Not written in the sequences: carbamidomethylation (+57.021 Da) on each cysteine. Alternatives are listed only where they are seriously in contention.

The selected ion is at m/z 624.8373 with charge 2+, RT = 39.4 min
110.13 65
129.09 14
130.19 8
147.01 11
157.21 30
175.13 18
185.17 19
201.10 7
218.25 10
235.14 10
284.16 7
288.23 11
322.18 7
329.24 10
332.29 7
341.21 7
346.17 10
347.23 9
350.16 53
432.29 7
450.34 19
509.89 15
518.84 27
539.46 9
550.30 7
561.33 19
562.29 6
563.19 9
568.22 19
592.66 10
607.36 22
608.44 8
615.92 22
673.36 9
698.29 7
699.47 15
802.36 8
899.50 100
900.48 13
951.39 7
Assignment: VLHPEAANEIR (prob. 99%)
Mass error: -1.8 ppm
Bonds covered: 6 of 10
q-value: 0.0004
Order not fixed by the main ion series: V1-L2, A6-E9
Assignments: 110.13 imm. H, 157.21 y1-H2O, 175.13 y1, 185.17 a2, 288.23 y2, 322.18 a3, 332.29 b3-H2O, 350.16 b3, 450.34 y8++, 509.89 y9-H2O++, 518.84 y9++, 615.92 prec-H2O++, 673.36 y6, 802.36 y7, 899.50 y8, 900.48 y8 M+1

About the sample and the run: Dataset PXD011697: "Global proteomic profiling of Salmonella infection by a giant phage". Derived from Salmonella phage SPN3US. Conditions of this sample: material: cells; medium: M9CA medium with glucose. For digestion, trypsin was used. Instrument used: Orbitrap Fusion Lumos. Fragment m/z values are accurate only to about 0.5.